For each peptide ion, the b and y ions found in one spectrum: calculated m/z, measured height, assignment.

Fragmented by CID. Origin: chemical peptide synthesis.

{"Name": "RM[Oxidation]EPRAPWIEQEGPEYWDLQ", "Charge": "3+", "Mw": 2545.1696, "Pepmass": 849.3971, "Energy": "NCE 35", "msms": {"260.160": [2.00, "y2"],"375.187": [2.00, "y3"],"520.758": [5.00, "b8(2+)"],"561.267": [6.00, "y4"],"577.300": [16.00, "b9(2+)"],"641.822": [7.00, "b10(2+)"],"705.851": [13.00, "b11(2+)"],"724.330": [8.00, "y5"],"757.377": [3.00, "b6"],"770.372": [35.01, "b12(2+)"],"798.883": [16.00, "b13(2+)"],"911.931": [29.00, "b15(2+)"],"950.425": [4.00, "y7"],"993.462": [52.00, "b16(2+)"],"1007.447": [10.00, "y8"],"1008.976": [6.00, "y16(2+)"],"1057.503": [2.00, "y17(2+)"],"1086.502": [47.00, "b17(2+)"],"1136.490": [5.00, "y9"],"1144.016": [60.01, "b18(2+)"],"1200.557": [100.00, "b19(2+)"],"1264.548": [3.00, "y10"],"1393.591": [3.00, "y11"],"1506.675": [1.00, "y12"]}}

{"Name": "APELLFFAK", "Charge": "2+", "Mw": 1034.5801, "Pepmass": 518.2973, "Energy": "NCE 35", "msms": {"169.097": [3.00, "b2"],"218.150": [2.00, "y2"],"298.140": [6.00, "b3"],"313.189": [2.00, "y5(2+)"],"365.218": [8.00, "y3"],"369.731": [2.00, "y6(2+)"],"411.224": [7.00, "b4"],"434.252": [2.00, "y7(2+)"],"482.779": [100.00, "y8(2+)"],"512.287": [14.00, "y4"],"625.371": [17.00, "y5"],"671.376": [3.00, "b6"],"738.455": [16.00, "y6"],"818.445": [2.00, "b7"],"867.497": [18.99, "y7"],"889.482": [3.00, "b8"],"964.550": [2.00, "y8"]}}

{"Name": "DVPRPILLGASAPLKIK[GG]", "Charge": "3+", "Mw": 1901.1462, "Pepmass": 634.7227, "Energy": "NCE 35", "msms": {"215.103": [1.00, "b2"],"261.156": [4.00, "y1"],"356.739": [25.00, "y5(2+)"],"374.240": [3.00, "y2"],"392.258": [4.00, "y6(2+)"],"452.784": [4.00, "b8(2+)"],"481.295": [12.00, "b9(2+)"],"499.803": [2.00, "y9(2+)"],"502.335": [6.00, "y3"],"516.814": [21.00, "b10(2+)"],"556.345": [2.00, "y10(2+)"],"560.330": [15.00, "b11(2+)"],"595.848": [16.00, "b12(2+)"],"615.419": [4.00, "y4"],"644.375": [1.00, "b13(2+)"],"700.917": [1.00, "b14(2+)"],"712.472": [100.00, "y5"],"764.964": [2.00, "b15(2+)"],"783.509": [7.00, "y6"],"791.477": [3.00, "b7"],"821.506": [17.00, "b16(2+)"],"844.533": [4.00, "y15(2+)"],"870.541": [6.00, "y7"],"904.561": [5.00, "b8"],"961.583": [2.00, "b9"],"998.599": [1.00, "y9"],"1032.620": [3.00, "b10"],"1119.652": [1.00, "b11"],"1190.689": [5.00, "b12"]}}

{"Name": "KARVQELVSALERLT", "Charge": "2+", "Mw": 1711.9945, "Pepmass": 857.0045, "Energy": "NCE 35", "msms": {"356.240": [5.00, "b3"],"389.251": [11.00, "y3"],"395.227": [1.00, "y7(2+)"],"413.251": [1.00, "b7(2+)"],"455.309": [2.00, "b4"],"462.785": [1.00, "b8(2+)"],"518.293": [2.00, "y4"],"541.819": [3.00, "b10(2+)"],"583.367": [5.00, "b5"],"598.362": [3.00, "b11(2+)"],"631.377": [3.00, "y5"],"662.883": [3.00, "b12(2+)"],"702.414": [5.00, "y6"],"712.410": [24.00, "b6"],"740.933": [91.02, "b13(2+)"],"757.438": [10.00, "y13(2+)"],"789.446": [18.01, "y7"],"792.957": [8.00, "y14(2+)"],"797.475": [25.00, "b14(2+)"],"825.494": [100.00, "b7"],"888.515": [8.00, "y8"],"924.562": [14.00, "b8"],"1001.599": [29.00, "y9"],"1011.595": [4.00, "b9"],"1082.632": [9.00, "b10"],"1130.642": [7.00, "y10"],"1195.716": [9.00, "b11"],"1258.700": [8.00, "y11"],"1324.758": [26.00, "b12"],"1357.769": [16.00, "y12"]}}

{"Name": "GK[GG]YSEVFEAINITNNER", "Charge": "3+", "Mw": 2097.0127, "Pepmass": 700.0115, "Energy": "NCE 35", "msms": {"300.167": [5.00, "b2"],"304.162": [6.00, "y2"],"373.693": [3.00, "y6(2+)"],"418.204": [11.00, "y3"],"430.715": [15.00, "y7(2+)"],"463.230": [5.00, "b3"],"487.257": [5.00, "y8(2+)"],"522.775": [3.00, "y9(2+)"],"527.746": [4.00, "b8(2+)"],"532.247": [36.01, "y4"],"550.262": [5.00, "b4"],"563.264": [22.00, "b9(2+)"],"587.297": [3.00, "y10(2+)"],"619.806": [24.00, "b10(2+)"],"633.295": [100.00, "y5"],"660.831": [4.00, "y11(2+)"],"676.828": [35.01, "b11(2+)"],"679.305": [12.00, "b5"],"733.370": [62.99, "b12(2+)"],"746.379": [22.00, "y6"],"774.886": [4.00, "y13(2+)"],"778.373": [18.01, "b6"],"783.894": [13.00, "b13(2+)"],"818.402": [1.00, "y14(2+)"],"840.915": [8.00, "b14(2+)"],"860.422": [48.00, "y7"],"897.936": [15.00, "b15(2+)"],"899.934": [3.00, "y15(2+)"],"925.441": [7.00, "b7"],"962.458": [6.00, "b16(2+)"],"973.506": [8.00, "y8"],"1044.543": [2.00, "y9"],"1054.484": [6.00, "b8"],"1125.521": [14.00, "b9"],"1238.605": [8.00, "b10"],"1352.648": [2.00, "b11"]}}

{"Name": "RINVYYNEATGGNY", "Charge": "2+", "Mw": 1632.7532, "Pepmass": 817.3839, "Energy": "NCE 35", "msms": {"296.124": [6.00, "y2"],"353.146": [4.00, "y3"],"384.235": [10.00, "b3"],"410.167": [18.01, "y4"],"462.240": [3.00, "b7(2+)"],"483.304": [36.01, "b4"],"511.215": [33.01, "y5"],"526.762": [7.00, "b8(2+)"],"562.280": [6.00, "b9(2+)"],"582.252": [25.00, "y6"],"612.804": [8.00, "b10(2+)"],"641.315": [7.00, "b11(2+)"],"646.367": [54.00, "b5"],"669.826": [28.00, "b12(2+)"],"711.294": [21.00, "y7"],"726.847": [100.00, "b13(2+)"],"809.430": [70.02, "b6"],"825.337": [9.00, "y8"],"923.473": [38.99, "b7"],"988.401": [35.01, "y9"],"1052.516": [50.00, "b8"],"1123.553": [71.00, "b9"],"1151.464": [37.01, "y10"],"1224.601": [58.98, "b10"],"1250.532": [4.00, "y11"],"1281.622": [17.00, "b11"],"1338.644": [15.00, "b12"],"1364.575": [5.00, "y12"],"1452.687": [2.00, "b13"],"1477.659": [3.00, "y13"]}}

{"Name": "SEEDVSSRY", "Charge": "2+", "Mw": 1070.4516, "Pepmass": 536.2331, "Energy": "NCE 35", "msms": {"182.081": [11.00, "y1"],"217.082": [28.00, "b2"],"338.182": [6.00, "y2"],"346.124": [12.00, "b3"],"425.214": [23.00, "y3"],"428.196": [7.00, "y7(2+)"],"445.696": [24.00, "b8(2+)"],"461.151": [17.00, "b4"],"492.717": [2.00, "y8(2+)"],"512.246": [100.00, "y4"],"560.220": [37.99, "b5"],"611.315": [20.00, "y5"],"647.252": [10.00, "b6"],"726.342": [29.00, "y6"],"734.284": [2.00, "b7"],"855.384": [52.98, "y7"],"890.385": [33.01, "b8"]}}

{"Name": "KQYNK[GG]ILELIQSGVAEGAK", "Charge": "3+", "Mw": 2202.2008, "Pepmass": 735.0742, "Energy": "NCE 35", "msms": {"267.637": [2.00, "b4(2+)"],"275.171": [5.00, "y3"],"316.174": [12.00, "y7(2+)"],"404.214": [7.00, "y4"],"423.719": [5.00, "y9(2+)"],"445.248": [3.00, "b6(2+)"],"475.251": [12.00, "y5"],"480.261": [2.00, "y10(2+)"],"501.790": [9.00, "b7(2+)"],"534.267": [3.00, "b4"],"566.311": [16.00, "b8(2+)"],"574.320": [9.00, "y6"],"601.325": [2.00, "y12(2+)"],"622.854": [100.00, "b9(2+)"],"631.341": [45.00, "y7"],"657.867": [3.00, "y13(2+)"],"679.396": [64.99, "b10(2+)"],"714.409": [9.00, "y14(2+)"],"718.373": [43.99, "y8"],"743.425": [7.00, "b11(2+)"],"776.405": [2.00, "b5"],"786.941": [24.00, "b12(2+)"],"815.452": [9.00, "b13(2+)"],"835.478": [4.00, "y15(2+)"],"846.432": [50.98, "y9"],"864.986": [10.00, "b14(2+)"],"889.489": [5.00, "b6"],"892.499": [2.00, "y16(2+)"],"900.504": [22.00, "b15(2+)"],"959.516": [18.01, "y10"],"965.026": [27.00, "b16(2+)"],"974.031": [2.00, "y17(2+)"],"993.536": [11.00, "b17(2+)"],"1002.573": [8.00, "b7"],"1029.055": [12.00, "b18(2+)"],"1038.060": [2.00, "y18(2+)"],"1072.600": [4.00, "y11"],"1131.616": [4.00, "b8"],"1201.642": [7.00, "y12"],"1244.700": [3.00, "b9"],"1357.784": [2.00, "b10"]}}